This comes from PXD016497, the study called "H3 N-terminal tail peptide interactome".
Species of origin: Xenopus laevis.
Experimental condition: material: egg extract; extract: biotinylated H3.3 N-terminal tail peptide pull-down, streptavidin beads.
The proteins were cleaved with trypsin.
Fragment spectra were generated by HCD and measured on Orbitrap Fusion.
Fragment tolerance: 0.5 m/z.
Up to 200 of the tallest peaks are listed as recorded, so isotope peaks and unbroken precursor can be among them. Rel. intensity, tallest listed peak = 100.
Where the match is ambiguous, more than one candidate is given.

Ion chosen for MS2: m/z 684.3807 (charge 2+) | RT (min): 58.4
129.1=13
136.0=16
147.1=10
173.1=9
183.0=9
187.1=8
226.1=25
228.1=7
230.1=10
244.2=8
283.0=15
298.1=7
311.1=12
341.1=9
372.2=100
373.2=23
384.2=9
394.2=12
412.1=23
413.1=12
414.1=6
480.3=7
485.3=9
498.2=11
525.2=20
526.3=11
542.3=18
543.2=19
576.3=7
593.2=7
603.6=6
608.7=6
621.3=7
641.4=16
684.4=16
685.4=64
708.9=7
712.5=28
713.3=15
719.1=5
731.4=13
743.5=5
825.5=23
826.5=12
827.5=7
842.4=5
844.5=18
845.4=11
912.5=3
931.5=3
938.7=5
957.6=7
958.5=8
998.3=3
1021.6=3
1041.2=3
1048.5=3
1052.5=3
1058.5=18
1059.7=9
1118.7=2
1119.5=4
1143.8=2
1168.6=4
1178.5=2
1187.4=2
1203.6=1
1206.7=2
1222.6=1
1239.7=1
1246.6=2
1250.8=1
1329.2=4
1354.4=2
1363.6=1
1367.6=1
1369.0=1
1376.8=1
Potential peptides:
1. EADNLIAVGIPQK [firm]
Calculated mass: 1366.7456 Da | Precursor mass error: +0.9 ppm | Precursor neutral mass: 1366.747 Da
Fragment matches:
147.1 y_1
372.2 y_3
485.3 y_4
542.3 y_5
641.4 y_6
712.5 y_7
825.5 y_8
938.7 y_9
1052.5 y_10
543.2 b_5
129.1 y_1-H2O
183.0 b_2-H2O
298.1 b_3-H2O
412.1 b_4-H2O
1203.6 b_12-H2O
173.1 a_2
525.2 b_5-H2O or y_5-NH3
373.2 y_3+i
713.3 y_7+i